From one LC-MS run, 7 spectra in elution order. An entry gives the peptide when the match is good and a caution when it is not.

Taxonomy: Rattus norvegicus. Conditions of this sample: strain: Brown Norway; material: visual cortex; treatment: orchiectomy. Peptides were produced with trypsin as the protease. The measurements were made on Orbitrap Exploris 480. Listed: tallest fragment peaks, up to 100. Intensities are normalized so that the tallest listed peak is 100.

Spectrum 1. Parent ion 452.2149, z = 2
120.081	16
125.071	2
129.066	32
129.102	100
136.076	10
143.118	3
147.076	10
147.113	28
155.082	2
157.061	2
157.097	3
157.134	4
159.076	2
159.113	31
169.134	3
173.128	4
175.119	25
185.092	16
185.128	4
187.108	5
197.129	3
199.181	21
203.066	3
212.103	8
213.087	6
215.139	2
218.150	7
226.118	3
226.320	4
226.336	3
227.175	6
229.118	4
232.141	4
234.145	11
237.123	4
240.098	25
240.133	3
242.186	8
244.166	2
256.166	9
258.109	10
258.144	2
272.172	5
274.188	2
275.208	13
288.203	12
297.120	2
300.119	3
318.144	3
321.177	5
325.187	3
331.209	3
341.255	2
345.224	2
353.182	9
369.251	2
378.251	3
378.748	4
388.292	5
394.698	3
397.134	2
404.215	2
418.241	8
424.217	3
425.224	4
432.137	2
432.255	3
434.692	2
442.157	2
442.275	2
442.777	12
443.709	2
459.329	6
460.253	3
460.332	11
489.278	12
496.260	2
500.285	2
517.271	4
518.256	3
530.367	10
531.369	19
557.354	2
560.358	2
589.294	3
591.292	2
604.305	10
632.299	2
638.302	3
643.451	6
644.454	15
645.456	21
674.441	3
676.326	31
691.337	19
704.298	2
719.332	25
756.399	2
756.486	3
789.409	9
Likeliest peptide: DPSDASVGR [90%]
Chemical formula: C35H58N12O16 | Bonds covered: 8 of 8
Annotation: y1 at 175.119; a2 at 185.092; b2 at 213.087; y2 at 232.141; b3 at 300.119; y3 at 331.209; y8++ at 394.698; b4-H2O at 397.134; y4 at 418.241; y5 at 489.278; y6 at 604.305; y7 at 691.337
Probable second peptide in the scan: ILSANGEAK (2+), giving y1 at 147.113; y2 at 218.150; b2 at 227.175; y4 at 404.215; y5 at 518.256; y6 at 589.294; y7 at 676.326; y8 at 789.409

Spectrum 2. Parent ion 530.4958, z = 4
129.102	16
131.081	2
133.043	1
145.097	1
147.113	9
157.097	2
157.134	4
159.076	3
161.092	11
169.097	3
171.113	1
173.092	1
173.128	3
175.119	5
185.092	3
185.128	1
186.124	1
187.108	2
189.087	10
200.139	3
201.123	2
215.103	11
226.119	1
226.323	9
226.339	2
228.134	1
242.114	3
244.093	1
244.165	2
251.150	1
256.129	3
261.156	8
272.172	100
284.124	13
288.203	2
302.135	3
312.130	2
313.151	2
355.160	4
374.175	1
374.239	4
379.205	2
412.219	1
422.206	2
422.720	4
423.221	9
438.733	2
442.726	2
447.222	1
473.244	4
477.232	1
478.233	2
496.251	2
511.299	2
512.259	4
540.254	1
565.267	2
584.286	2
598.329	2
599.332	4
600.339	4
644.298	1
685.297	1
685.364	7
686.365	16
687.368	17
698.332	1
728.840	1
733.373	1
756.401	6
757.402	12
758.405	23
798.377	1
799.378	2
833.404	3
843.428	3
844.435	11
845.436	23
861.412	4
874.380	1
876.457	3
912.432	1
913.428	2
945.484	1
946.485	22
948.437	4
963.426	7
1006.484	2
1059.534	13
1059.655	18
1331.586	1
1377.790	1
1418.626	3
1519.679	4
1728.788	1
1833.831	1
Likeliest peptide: STPSQVTSAEEKDGHSPM[+15.9949]SK [90%]
Chemical formula: C85H139N25O36S | Bonds covered: 10 of 19
Annotation: y1-H2O at 129.102; y1 at 147.113; a2 at 161.092; b2 at 189.087; b4-H2O at 355.160; y4 at 478.233; y15+++ at 540.254; y5 at 565.267; y18+++ at 644.298; y6-NH3 at 685.297; y8 at 874.380; y12 at 1331.586; y13 at 1418.626; y14 at 1519.679; y16-H2O at 1728.788; y17 at 1833.831

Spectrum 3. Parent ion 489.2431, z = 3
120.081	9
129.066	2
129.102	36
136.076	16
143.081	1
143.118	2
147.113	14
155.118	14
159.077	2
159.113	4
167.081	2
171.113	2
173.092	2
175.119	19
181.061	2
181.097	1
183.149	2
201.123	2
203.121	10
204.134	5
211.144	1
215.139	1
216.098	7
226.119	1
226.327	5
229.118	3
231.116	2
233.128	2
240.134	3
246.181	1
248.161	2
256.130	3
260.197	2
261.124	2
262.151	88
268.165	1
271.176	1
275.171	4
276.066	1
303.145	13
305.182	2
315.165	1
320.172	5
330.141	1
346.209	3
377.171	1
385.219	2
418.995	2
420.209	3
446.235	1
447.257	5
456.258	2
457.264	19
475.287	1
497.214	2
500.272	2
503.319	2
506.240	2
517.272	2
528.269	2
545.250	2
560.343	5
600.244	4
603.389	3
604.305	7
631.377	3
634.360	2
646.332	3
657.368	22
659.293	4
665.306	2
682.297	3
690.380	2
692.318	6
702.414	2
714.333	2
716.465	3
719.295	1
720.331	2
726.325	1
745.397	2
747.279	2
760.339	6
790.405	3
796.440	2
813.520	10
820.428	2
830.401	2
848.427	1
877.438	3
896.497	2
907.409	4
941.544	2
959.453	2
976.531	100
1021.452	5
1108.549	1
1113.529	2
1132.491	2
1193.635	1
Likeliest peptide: QMKNDM[+15.9949]AALTAAGK [90%]
Chemical formula: C59H104N18O21S2 | Bonds covered: 8 of 13
Annotation: y1-H2O at 129.102; y1 at 147.113; y2 at 204.134; y3 at 275.171; y4 at 346.209; y5 at 447.257; y6 at 560.343; b5-NH3 at 600.244; y7 at 631.377; y8 at 702.414; b6-NH3 at 747.279
Probable second peptide in the scan: VMSQNFTNC[+57.0215]HTK (3+), giving b2 at 231.116; y2 at 248.161; y3 at 385.219; y4 at 545.250; y5 at 659.293; y6 at 760.339; y7 at 907.409; y8 at 1021.452

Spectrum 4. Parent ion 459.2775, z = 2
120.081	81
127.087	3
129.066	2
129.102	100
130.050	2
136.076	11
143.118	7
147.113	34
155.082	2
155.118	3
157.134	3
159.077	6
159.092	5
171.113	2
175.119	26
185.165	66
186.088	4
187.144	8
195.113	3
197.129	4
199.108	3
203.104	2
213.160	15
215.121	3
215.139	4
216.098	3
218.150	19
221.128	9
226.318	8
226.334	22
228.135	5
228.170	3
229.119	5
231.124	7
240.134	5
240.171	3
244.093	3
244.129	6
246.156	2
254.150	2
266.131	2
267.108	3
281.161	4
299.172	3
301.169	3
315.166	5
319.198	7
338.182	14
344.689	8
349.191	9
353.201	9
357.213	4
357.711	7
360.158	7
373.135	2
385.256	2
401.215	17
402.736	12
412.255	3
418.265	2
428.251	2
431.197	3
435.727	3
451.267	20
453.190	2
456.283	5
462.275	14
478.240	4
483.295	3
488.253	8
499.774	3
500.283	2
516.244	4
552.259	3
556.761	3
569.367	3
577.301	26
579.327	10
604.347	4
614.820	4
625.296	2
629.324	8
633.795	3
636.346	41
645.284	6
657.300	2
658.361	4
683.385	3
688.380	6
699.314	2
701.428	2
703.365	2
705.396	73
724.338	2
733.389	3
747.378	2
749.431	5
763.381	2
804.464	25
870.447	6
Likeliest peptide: IVKDLMAK [99%]
Chemical formula: C41H76N10O11S | Bonds covered: 7 of 7
Annotation: y1-H2O at 129.102; y1 at 147.113; a2 at 185.165; b2 at 213.160; y2 at 218.150; y6-NH3++ at 344.689; y3 at 349.191; y6++ at 353.201; KDL internal at 357.213; DLM internal at 360.158; y7++ at 402.736; DLMA internal at 431.197; b4 at 456.283; y4 at 462.275; KDLM internal at 488.253; b5 at 569.367; y5 at 577.301; b6-NH3 at 683.385; y6 at 705.396; y7 at 804.464
Probable second peptide in the scan: KKNEELGQLYR (3+), giving y1 at 175.119; y2 at 338.182; y3 at 451.267; b4 at 500.283; y4 at 579.327; b5 at 629.324; y5 at 636.346; y6 at 749.431

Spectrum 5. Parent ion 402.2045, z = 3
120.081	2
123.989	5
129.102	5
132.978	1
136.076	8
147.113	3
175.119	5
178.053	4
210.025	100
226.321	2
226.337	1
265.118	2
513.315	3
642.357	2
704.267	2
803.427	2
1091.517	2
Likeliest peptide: LMRDADDLQK [60%]
Annotation: y1-H2O at 129.102; y1 at 147.113; y9 at 1091.517

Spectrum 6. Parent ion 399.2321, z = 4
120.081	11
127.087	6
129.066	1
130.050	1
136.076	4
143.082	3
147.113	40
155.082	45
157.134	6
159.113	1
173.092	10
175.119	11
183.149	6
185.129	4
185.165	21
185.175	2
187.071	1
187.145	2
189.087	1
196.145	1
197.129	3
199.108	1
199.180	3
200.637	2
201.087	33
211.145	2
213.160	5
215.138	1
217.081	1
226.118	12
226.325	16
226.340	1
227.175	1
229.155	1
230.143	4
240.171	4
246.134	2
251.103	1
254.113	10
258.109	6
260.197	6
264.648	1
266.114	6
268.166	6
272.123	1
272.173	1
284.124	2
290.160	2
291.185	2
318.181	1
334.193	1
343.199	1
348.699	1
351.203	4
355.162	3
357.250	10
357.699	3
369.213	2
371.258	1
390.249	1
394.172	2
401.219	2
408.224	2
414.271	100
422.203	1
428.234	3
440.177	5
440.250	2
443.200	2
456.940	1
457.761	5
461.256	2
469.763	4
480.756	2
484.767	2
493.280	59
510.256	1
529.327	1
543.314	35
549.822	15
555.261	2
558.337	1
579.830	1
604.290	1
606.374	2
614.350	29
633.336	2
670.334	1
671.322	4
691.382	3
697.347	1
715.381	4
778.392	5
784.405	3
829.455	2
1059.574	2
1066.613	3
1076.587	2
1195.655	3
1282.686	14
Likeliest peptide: VLVSEKLEDLHRR [90%]
Chemical formula: C69H120N22O21 | Bonds covered: 8 of 12
Annotation: y1 at 175.119; a2 at 185.165; b2 at 213.160; y4++ at 291.185; y5++ at 348.699; y10+++ at 428.234; y11+++ at 461.256; y7++ at 469.763; y10-NH3++ at 633.336; y11++ at 691.382; y8 at 1066.613; y9 at 1195.655; y10 at 1282.686

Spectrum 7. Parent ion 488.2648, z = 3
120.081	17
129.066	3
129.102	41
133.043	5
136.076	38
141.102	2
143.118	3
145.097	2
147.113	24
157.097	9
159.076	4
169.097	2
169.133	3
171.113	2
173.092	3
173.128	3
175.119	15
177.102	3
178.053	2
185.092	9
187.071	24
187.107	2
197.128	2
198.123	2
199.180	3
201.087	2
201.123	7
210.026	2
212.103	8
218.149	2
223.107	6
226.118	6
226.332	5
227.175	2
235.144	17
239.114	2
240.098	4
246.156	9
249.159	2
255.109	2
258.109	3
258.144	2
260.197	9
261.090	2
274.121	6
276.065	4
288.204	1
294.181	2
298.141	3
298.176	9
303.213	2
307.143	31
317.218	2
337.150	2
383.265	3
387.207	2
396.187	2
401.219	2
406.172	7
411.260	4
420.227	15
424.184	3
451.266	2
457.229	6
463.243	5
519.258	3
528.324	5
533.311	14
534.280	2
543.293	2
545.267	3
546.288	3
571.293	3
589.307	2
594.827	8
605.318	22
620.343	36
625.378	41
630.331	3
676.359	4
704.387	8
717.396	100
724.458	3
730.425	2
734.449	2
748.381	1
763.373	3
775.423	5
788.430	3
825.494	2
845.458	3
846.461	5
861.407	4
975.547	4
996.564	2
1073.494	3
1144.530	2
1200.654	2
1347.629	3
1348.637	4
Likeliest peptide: YVGFGNTVPPQKR [99%]
Chemical formula: C67H103N19O18 | Bonds covered: 7 of 12
Annotation: immonium F at 120.081; immonium Y at 136.076; y1 at 175.119; a2 at 235.144; y2 at 303.213; y4 at 528.324; y5 at 625.378; y7 at 825.494; y9 at 996.564; y11 at 1200.654
Probable second peptide in the scan: VPQSTKAEMEAAVAAC[+57.0215]KR (4+), giving b2 at 197.128; y3 at 463.243; y4 at 534.280; y5 at 605.318; y6 at 704.387; y7 at 775.423; y8 at 846.461